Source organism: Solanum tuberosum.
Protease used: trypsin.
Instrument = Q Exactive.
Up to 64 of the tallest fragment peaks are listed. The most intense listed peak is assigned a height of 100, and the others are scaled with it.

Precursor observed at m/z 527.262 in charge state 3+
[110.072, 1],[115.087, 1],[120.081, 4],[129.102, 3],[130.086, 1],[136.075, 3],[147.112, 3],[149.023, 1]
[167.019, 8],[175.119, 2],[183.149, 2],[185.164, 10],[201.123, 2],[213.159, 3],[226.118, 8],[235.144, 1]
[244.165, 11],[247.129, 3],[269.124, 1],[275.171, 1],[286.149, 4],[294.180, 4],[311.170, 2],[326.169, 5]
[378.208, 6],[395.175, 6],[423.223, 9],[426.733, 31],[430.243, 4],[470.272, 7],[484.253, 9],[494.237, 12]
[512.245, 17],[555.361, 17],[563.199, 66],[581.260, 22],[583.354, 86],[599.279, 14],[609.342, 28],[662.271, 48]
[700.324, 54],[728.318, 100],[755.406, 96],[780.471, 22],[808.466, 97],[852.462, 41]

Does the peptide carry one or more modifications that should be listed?
No.

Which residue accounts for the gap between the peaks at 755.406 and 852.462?
The observed gap, 97.056, agrees with the residue mass of proline (P), 97.053.

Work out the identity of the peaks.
{"y1 +K": 147.112, "y2 +P": 244.165, "y3 +W": 430.243, "y6 +PLD": 755.406, "y6 2+": 378.208, "y7 +P": 852.462, "y7 2+": 426.733, "b2 +ER": 286.149, "b4 +PE": 512.245, "b5 +S": 599.279, "b6 +E": 728.318, "y1-H2O": 129.102, "y1-NH3": 130.086, "b2-NH3": 269.124, "b4-H2O": 494.237, "b5-H2O": 581.260, "a4": 484.253, "a6": 700.324, "internal PLD": 326.169, "internal PPLD": 423.223}

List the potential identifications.
ERPESEPPLDWPK [high]

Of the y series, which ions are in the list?
y1, y2, y3, y6 and y7.

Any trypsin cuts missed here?
No.

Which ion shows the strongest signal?
Peak at m/z 728.318, assigned b6: the first 6 residues (ERPESE), charge 1+.